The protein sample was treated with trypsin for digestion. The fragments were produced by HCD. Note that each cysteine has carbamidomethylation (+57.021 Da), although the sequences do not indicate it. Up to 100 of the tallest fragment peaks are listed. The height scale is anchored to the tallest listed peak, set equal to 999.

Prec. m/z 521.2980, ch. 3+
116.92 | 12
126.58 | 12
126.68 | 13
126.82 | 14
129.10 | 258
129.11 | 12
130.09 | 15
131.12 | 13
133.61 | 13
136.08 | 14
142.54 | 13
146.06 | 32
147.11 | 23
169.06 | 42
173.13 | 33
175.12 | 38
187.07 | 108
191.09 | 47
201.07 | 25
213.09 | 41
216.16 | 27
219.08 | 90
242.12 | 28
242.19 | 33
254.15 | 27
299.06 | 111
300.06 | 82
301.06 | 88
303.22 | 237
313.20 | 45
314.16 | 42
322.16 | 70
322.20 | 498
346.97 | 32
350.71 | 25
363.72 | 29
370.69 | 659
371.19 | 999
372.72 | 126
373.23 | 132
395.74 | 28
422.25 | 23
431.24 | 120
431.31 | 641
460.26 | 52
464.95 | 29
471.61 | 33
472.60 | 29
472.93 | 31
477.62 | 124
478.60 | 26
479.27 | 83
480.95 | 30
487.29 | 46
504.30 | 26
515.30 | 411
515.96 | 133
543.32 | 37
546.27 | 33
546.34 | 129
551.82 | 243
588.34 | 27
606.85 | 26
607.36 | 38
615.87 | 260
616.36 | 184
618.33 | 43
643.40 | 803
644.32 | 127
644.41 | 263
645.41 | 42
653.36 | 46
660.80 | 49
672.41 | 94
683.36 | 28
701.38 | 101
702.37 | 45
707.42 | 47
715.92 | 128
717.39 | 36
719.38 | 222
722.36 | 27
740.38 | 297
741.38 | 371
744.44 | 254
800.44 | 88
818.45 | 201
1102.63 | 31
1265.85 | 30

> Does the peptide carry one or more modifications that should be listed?
Negative.

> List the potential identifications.
MSLKGTTVTPDKRK
Posterior probability: 0.99
Alternatives: n/a

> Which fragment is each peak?
y1-H2O	129.10
y1-NH3	130.09
y1	147.11
a2	191.09
b2-H2O	201.07
int PD	213.09
y3 2+	216.16
b2	219.08
int LK	242.19
y2	303.22
y5-H2O 2+	313.20
b3-H2O	314.16
y5 2+	322.20
y6-H2O 2+	363.72
y6 2+	372.72
y3	431.31
y13 3+	477.62
precursor-H2O 3+	515.30
y4	546.34
y10 2+	551.82
y11-NH3 2+	607.36
y11 2+	615.87
b6	618.33
y5	643.40
y12 2+	672.41
y13 2+	715.92
b7	719.38
y6	744.44
b8-H2O	800.44
b8	818.45
y10	1102.63